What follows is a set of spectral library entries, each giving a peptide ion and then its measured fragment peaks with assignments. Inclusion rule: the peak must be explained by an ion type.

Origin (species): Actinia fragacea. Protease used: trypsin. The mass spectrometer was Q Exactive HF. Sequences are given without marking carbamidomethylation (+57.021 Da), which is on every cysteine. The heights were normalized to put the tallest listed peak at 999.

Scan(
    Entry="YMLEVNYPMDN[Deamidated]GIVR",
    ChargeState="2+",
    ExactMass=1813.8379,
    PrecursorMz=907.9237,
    moz=[136.075, 175.118, 214.118, 215.138, 217.136, 243.133, 245.131, 267.115, 295.110, 342.201, 374.173, 408.193, 444.291, 473.241, 509.239, 537.236, 559.318, 636.300, 674.342, 805.384, 885.416, 902.436, 913.403, 1065.498, 1162.509, 1179.542, 1278.611, 1407.656, 1520.733],
    RelativeIntensity=[190, 168, 41, 62, 51, 233, 63, 395, 506, 100, 124, 147, 609, 46, 61, 181, 450, 43, 52, 65, 49, 999, 40, 263, 58, 526, 268, 165, 97],
    ion=["imm(Y)", "y1", "int. VN", "int. LE-CO", "int. ML-CO", "int. LE", "int. ML", "a2", "b2", "int. LEV", "int. MLE", "b3", "y4", "int. MLEV", "a4", "b4", "y5", "b5", "y6", "y7", "y8-NH3", "y8", "b7", "y9", "y10-NH3", "y10", "y11", "y12", "y13"]
)
ID confidence: very strong